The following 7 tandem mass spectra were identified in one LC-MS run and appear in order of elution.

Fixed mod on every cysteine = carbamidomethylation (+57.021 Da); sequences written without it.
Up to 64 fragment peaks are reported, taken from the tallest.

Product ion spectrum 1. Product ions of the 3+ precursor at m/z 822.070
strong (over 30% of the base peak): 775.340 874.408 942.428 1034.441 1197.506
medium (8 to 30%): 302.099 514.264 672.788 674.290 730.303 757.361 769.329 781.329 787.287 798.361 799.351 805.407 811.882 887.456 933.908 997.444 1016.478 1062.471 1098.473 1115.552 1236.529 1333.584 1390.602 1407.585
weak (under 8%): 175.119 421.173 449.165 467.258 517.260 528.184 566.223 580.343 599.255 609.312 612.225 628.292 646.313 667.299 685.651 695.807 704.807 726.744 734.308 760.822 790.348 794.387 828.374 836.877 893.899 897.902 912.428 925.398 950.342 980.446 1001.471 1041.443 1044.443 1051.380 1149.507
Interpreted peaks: 1062.471: y10 | 1149.507: y11 +S | 1236.529: y12 +S | 1333.584: y13 +P | 667.299: y13²⁺ | 1390.602: y14 +G | 695.807: y14²⁺ | 836.877: y17²⁺ +PNA | 893.899: y19²⁺ +GG | 942.428: y20²⁺ +P | 580.343: b6 | 1001.471: b22²⁺ | 1044.443: y10-H2O | 828.374: y17-NH3²⁺ | 933.908: y20-NH3²⁺ | 997.444: y21-H2O²⁺ | 467.258: int(PALGQ)
Leading candidate: LPALGQPGGPNAGPSSGNSGREDEKA with an M+1 precursor
Confidence in the match: probable
Next best: none

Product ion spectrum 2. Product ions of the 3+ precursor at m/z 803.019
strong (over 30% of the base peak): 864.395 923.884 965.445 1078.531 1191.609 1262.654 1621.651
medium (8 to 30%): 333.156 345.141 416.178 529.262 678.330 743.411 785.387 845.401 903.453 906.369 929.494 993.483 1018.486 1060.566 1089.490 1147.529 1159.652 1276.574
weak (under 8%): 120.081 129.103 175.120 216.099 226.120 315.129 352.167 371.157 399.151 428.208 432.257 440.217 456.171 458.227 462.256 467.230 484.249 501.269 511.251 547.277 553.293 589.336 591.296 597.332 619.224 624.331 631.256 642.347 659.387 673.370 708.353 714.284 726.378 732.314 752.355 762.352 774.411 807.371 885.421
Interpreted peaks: 175.120: y1 +R | 432.257: y3 +KE | 659.387: y5 +NL | 774.411: y6 +D | 903.453: y7 +E | 1018.486: y8 +D | 1147.529: y9 +E | 1276.574: y10 +E | 1621.651: y13 +DDD | 923.884: y15²⁺ +PQ | 333.156: b3 +NAF | 785.387: b7 | 456.171: int(PQDD) | 120.081: immonium F
Leading candidate: NAFLNPQDDDEEDEDNLKER with an M+1 precursor
Confidence in the match: confident
Next best: none

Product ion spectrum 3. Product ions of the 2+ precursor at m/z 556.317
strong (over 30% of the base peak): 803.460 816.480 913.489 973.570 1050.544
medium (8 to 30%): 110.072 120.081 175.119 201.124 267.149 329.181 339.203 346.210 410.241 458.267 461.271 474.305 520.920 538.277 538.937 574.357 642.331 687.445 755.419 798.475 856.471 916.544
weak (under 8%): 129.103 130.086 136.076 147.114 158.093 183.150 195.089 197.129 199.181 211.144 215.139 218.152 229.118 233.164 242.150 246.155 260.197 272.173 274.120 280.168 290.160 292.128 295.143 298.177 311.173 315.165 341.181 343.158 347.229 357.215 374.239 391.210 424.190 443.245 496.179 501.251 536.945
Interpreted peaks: 147.114: y1 +K | 260.197: y2 +L | 374.239: y3 +N | 461.271: y4 +S | 574.357: y5 +L | 687.445: y6 +L | 816.480: y7 +E | 295.143: b2 +FF | 424.190: b3 +E | 129.103: y1-H2O | 130.086: y1-NH3 | 357.215: y3-NH3 | 798.475: y7-H2O | 267.149: a2 | 120.081: immonium F
Leading candidate: FFELLSNLK with an M+1 precursor
Confidence in the match: confident
Next best: none

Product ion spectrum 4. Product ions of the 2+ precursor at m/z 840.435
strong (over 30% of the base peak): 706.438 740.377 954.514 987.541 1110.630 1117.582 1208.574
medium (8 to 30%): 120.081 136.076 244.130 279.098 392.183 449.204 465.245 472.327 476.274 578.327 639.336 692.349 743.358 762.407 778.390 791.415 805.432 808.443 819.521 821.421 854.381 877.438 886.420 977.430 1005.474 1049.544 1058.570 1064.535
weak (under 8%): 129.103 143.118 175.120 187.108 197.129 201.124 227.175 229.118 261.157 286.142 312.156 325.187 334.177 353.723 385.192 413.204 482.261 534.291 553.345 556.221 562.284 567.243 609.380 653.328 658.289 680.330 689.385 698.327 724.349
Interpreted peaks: 476.274: y4 | 639.336: y5 +Y | 740.377: y6 +T | 954.514: y8 +IT | 1117.582: y9 +Y | 334.177: b3 +GLY | 449.204: b4 +D | 562.284: b5 +L | 129.103: y1-H2O | 143.118: a2 | 534.291: a5 | 392.183: int(LYD) | 136.076: immonium Y
Leading candidate: GLYDLYITTYETVK with an M+1 precursor
Confidence in the match: confident
Next best: none

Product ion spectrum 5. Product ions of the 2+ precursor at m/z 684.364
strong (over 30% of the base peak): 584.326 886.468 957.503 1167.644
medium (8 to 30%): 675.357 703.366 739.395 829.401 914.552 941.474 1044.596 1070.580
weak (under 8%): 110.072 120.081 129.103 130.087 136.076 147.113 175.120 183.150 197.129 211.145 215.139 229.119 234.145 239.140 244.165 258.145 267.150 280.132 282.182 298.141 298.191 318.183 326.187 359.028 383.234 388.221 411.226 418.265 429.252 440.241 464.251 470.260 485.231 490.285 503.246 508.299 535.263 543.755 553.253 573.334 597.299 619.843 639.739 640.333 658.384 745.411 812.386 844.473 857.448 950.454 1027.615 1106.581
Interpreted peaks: 147.113: y1 +K | 234.145: y2 +S | 418.265: y4 +LA | 640.333: y6 +AE(+21.98) | 739.395: y7 +V | 886.468: y8 +F | 957.503: y9 +A | 1070.580: y10 +I | 1167.644: y11 +P | 584.326: y11²⁺ | 619.843: y12²⁺ +A | 298.141: b3 +EAP | 411.226: b4 +I | 950.454: b9 | 129.103: y1-H2O | 130.087: y1-NH3 | 280.132: b3-H2O | 464.251: b5-H2O | 675.357: parent-H2O²⁺ | 183.150: int(PI-CO) | 211.145: int(PI) | 282.182: int(API) | 318.183: int(AFV) | 429.252: int(PIAF) | 120.081: immonium F
Leading candidate: EAPIAFVAELASK + a sodium ion in place of a proton (+21.982 Da) (site open)
Confidence in the match: probable
Next best: none

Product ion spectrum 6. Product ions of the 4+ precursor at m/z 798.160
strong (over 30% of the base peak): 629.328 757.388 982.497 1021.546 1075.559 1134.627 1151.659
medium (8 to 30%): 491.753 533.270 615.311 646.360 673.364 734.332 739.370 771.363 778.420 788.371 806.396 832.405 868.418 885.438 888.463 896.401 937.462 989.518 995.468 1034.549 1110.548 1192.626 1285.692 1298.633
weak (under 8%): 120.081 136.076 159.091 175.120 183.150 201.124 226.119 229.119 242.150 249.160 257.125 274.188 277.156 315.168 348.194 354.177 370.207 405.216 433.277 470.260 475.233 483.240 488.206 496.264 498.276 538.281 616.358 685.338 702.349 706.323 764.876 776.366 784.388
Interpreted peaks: 175.120: y1 +R | 274.188: y2 +V | 629.328: y5 +PEE | 315.168: y5²⁺ | 757.388: y6 +Q | 885.438: y7 +Q | 982.497: y8 +P | 491.753: y8²⁺ | 1192.626: y10 +PI | 277.156: b2 +YL | 405.216: b3 +Q | 533.270: b4 +Q | 646.360: b5 +I | 739.370: y6-H2O | 868.418: y7-NH3 | 483.240: y8-NH3²⁺ | 249.160: a2 | 201.124: int(DL-CO) | 226.119: int(PQ) | 229.119: int(DL) | 242.150: int(LQ) | 257.125: int(QQ) | 354.177: int(PQQ) | 470.260: int(IQDL) | 120.081: immonium F | 136.076: immonium Y
Leading candidate: YLQQIQDLYSFDFHVVPIPQQPEEVR with an M+1 precursor
Confidence in the match: probable
Next best: none

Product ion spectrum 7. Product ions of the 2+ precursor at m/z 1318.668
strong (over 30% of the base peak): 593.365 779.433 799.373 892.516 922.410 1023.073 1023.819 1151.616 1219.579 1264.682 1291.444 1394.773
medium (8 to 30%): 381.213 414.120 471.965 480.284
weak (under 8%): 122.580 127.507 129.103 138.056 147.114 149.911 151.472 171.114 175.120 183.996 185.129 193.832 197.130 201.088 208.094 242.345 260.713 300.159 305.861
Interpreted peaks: 147.114: y1 +K | 381.213: y3 +YA | 480.284: y4 +V | 593.365: y5 +L | 779.433: y7 +AD | 892.516: y8 +L | 1151.616: y10 +QM | 185.129: b2 +IA | 129.103: y1-H2O | 171.114: int(AV) | 201.088: int(AE) | 300.159: int(AVE)
Leading candidate: IAVEGESLENAEELQMLADLVYAK with an M+1 precursor
Confidence in the match: probable
Next best: none

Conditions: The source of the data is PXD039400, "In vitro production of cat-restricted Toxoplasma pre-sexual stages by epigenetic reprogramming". The study's record names Homo sapiens and Toxoplasma gondii RH. The proteins underwent trypsin digestion. Source instrument: Q Exactive HF.